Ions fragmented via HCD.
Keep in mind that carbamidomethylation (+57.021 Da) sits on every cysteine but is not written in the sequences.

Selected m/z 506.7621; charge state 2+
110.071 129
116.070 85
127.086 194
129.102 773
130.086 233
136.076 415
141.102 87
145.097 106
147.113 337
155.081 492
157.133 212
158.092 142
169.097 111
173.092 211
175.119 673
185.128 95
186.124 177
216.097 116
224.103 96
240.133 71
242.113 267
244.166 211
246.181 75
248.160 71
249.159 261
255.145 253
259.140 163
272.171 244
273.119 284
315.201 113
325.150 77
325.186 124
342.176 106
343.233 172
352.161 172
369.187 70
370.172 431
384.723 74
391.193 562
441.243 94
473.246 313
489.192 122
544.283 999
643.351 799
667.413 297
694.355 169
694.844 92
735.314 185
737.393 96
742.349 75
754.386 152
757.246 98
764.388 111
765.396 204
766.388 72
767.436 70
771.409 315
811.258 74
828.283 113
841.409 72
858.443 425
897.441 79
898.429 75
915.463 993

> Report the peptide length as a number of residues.
It has 10 residues.

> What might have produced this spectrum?
PGSQVASNPR
Chance of being right: 0.99

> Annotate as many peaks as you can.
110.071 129 ?
116.070 85 ?
127.086 194 a2+
129.102 773 ?
130.086 233 ?
136.076 415 ?
141.102 87 ?
145.097 106 ?
147.113 337 ?
155.081 492 b2+
157.133 212 ?
158.092 142 y1-NH3+
169.097 111 ?
173.092 211 ?
175.119 673 y1+
185.128 95 ?
186.124 177 ?
216.097 116 SQ internal
224.103 96 b3-H2O+
240.133 71 ?
242.113 267 b3+
244.166 211 ?
246.181 75 ?
248.160 71 ?
249.159 261 ?
255.145 253 y2-NH3+
259.140 163 ?
272.171 244 y2+
273.119 284 GSQ internal
315.201 113 ?
325.150 77 ?
325.186 124 ?
342.176 106 a4+
343.233 172 ?
352.161 172 b4-H2O+
369.187 70 y3-NH3+
370.172 431 b4+
384.723 74 ?
391.193 562 ?
441.243 94 ?
473.246 313 y4+
489.192 122 ?
544.283 999 y5+
643.351 799 y6+
667.413 297 ?
694.355 169 ?
694.844 92 ?
735.314 185 ?
737.393 96 ?
742.349 75 ?
754.386 152 y7-NH3+
757.246 98 ?
764.388 111 ?
765.396 204 ?
766.388 72 ?
767.436 70 ?
771.409 315 y7+
811.258 74 ?
828.283 113 ?
841.409 72 y8-NH3+
858.443 425 y8+
897.441 79 ?
898.429 75 y9-NH3+
915.463 993 y9+